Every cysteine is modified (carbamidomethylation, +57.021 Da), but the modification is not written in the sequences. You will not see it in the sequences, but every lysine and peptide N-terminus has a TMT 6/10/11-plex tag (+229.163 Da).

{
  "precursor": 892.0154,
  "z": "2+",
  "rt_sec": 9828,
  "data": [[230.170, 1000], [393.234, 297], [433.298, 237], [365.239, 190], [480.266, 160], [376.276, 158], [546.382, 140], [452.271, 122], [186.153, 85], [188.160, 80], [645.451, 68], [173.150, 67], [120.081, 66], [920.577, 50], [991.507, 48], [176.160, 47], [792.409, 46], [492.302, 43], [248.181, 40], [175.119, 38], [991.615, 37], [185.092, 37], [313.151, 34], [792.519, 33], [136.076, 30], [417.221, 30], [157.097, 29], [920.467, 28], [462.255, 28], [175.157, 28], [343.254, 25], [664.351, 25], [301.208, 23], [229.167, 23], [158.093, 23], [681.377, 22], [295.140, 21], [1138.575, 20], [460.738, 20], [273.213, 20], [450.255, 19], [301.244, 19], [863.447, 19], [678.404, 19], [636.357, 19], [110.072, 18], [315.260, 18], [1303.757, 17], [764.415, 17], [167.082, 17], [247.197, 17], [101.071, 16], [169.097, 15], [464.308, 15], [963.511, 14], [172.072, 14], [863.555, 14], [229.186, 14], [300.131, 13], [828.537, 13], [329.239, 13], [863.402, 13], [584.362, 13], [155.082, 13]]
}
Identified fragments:
376.276	y1 +K
433.298	y2 +G
546.382	y3 +L
645.451	y4 +V
792.519	y5 +F
863.555	y6 +A
920.577	y7 +G
991.615	y8 +A
1303.757	y11 +PSQ
393.234	b1 +Y
480.266	b2 +S
664.351	b4 +PS
792.409	b5 +Q
863.447	b6 +A
920.467	b7 +G
991.507	b8 +A
1138.575	b9 +F
462.255	b2-H2O
365.239	a1
452.271	a2
636.357	a4
764.415	a5
963.511	a8
157.097	internal SP-CO
167.082	internal SP-H2O
185.092	internal SP
295.140	internal PSQ-H2O
313.151	internal PSQ
101.071	imm(Q)
120.081	imm(F)
136.076	imm(Y)
230.170	intact tag
Putative peptide: YSPSQAGAFVLGK 0.99
PTMs: only the fixed ones
Error: +4.5 ppm
Bonds covered: 11 of 12
Species: Emiliania huxleyi
Measured neutral mass: 1782.016 Da
Stretches of unproven order: P3-S4

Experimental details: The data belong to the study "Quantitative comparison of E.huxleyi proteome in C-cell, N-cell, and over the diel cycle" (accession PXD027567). This sample is of Emiliania huxleyi origin. The proteins had been digested by trypsin. For these measurements the instrument was Q Exactive HF and fragmentation was done by HCD.